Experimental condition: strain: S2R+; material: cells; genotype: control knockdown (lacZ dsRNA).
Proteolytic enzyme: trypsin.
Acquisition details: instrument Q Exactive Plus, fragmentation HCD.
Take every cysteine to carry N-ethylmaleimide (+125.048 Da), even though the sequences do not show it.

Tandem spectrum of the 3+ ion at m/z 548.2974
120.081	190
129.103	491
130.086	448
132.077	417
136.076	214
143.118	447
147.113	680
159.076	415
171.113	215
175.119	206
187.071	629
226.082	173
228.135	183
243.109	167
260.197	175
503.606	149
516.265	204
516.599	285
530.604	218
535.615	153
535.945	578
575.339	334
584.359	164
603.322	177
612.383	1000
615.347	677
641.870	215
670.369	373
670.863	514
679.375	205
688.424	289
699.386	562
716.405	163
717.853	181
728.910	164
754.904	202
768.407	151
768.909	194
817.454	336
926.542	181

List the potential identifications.
DAVQGLELTLNGERK
How sure: secure, 99%

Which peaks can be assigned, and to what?
129.103: y(1)-H2O
130.086: y(1)-NH3
143.118: AV-CO internal
147.113: y(1)
159.076: a(2)
171.113: AV internal
187.071: b(2)
228.135: VQ internal
603.322: y(5)
615.347: y(11)++
670.369: y(12)-H2O++
670.863: y(12)-NH3++
679.375: y(12)++
699.386: y(6)-NH3
716.405: y(6)
728.910: y(13)++
817.454: y(7)

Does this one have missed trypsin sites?
No cut occurred after R14, so the count is 1.

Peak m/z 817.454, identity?
The ion y(7) gives the peak at m/z 817.454; it corresponds to the last 7 residues (TLNGERK), charge 1+.